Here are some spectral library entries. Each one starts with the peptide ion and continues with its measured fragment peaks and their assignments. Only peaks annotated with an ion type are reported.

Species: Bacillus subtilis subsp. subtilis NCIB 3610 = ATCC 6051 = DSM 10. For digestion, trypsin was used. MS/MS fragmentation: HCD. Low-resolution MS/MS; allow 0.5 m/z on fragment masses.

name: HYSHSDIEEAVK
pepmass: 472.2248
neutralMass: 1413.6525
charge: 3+
peak_list:
  243.1: 7  # b(6)^3
  246.2: 29  # y(2)
  263.3: 46  # b(4)^2
  273.1: 11  # a(2)
  301.2: 19  # b(2)
  306.8: 20  # b(5)^2
  317.3: 13  # y(3)
  364.3: 100  # b(6)^2
  388.1: 14  # b(3)
  420.8: 23  # b(7)^2
  429.2: 8  # y(4)-17
  446.2: 11  # y(4)
  466.4: 77  # precursor-18^3
  476.3: 11  # b(8)-18^2
  485.4: 64  # b(8)^2
  514.5: 13  # y(9)^2
  525.1: 13  # b(4)
  540.8: 20  # b(9)-18^2
  549.9: 89  # b(9)^2
  558.1: 12  # y(10)^2 or y(5)-17
  575.2: 19  # y(5)
  576.4: 26  # b(10)-18^2
  585.4: 36  # b(10)^2
  639.5: 14  # y(11)^2
  688.3: 19  # y(6)
  727.2: 16  # b(6)
  803.3: 17  # y(7)
  840.3: 8  # b(7)
  890.4: 14  # y(8)
  891.4: 8  # y(8)+i
  1169.5: 8  # b(10)
ID confidence: secure, 99%

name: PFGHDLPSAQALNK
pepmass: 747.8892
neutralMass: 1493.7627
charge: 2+
peak_list:
  217.1: 32  # a(2)
  244.1: 26  # y(2)-17
  245.1: 19  # b(2)
  261.2: 74  # y(2)
  302.1: 16  # b(3)
  366.1: 24  # y(7)^2
  374.2: 26  # y(3)
  411.2: 37  # a(4)
  439.1: 27  # b(4)
  445.2: 28  # y(4)
  525.9: 56  # b(10)^2
  536.1: 20  # b(5)-18
  554.1: 68  # b(5)
  555.1: 16  # b(5)+i
  573.2: 12  # y(5)
  625.9: 26  # y(12)^2
  639.2: 28  # a(6)
  649.2: 15  # b(6)-18
  667.2: 85  # b(6)
  668.3: 15  # b(6)+i
  699.3: 15  # y(13)^2
  739.1: 24  # precursor-18^2
  828.3: 100  # y(8)
  829.5: 24  # y(8)+i
  922.3: 19  # b(9)
  941.5: 36  # y(9)
  1050.4: 14  # b(10)
  1056.5: 34  # y(10)
  1057.6: 12  # y(10)+i
  1121.5: 27  # b(11)
  1122.6: 12  # b(11)+i
ID confidence: secure, 99%

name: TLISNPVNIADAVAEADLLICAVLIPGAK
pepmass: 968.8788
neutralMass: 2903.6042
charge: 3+
peak_list:
  201.0: 7  # y(2)-17
  215.2: 24  # b(2)
  328.2: 12  # b(3)
  354.2: 7  # y(4)-18
  372.1: 100  # y(4)
  373.2: 31  # y(4)+i
  387.2: 20  # a(4)
  485.3: 43  # y(5)
  486.2: 15  # y(5)+i
  511.2: 9  # b(5)-18
  512.3: 10  # b(10)^2 or b(5)-17
  529.2: 16  # b(5)
  598.4: 13  # y(6)
  697.4: 17  # y(7)
  698.4: 6  # y(7)+i
  725.3: 7  # b(7)
  768.3: 9  # y(8)
  848.2: 9  # b(17)^2 or y(17)^2
  871.4: 17  # y(9)
  904.4: 13  # b(18)^2
  952.4: 12  # b(9)
  953.4: 7  # b(9)+i
  984.5: 23  # y(10)
  985.6: 14  # y(10)+i
  1017.6: 6  # b(20)^2
  1097.5: 11  # y(11)
  1138.4: 8  # b(11)
ID confidence: secure, 99%

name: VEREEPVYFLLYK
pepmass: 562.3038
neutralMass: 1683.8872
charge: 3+
peak_list:
  201.0: 13  # a(2)
  229.2: 11  # b(2)
  310.2: 44  # y(2)
  322.3: 15  # b(5)^2
  370.9: 100  # b(6)^2
  423.2: 33  # y(3)
  424.2: 38  # y(6)^2
  514.2: 11  # b(4)
  522.2: 13  # y(8)^2
  536.2: 32  # y(4)
  615.2: 17  # a(5)
  643.2: 87  # b(5)
  644.4: 41  # b(5)+i
  683.3: 33  # y(5)
  740.3: 29  # b(6)
  741.5: 8  # b(6)+i
  839.3: 39  # b(7)
  840.4: 26  # b(7)+i
  846.4: 57  # y(6)
ID confidence: secure, 99%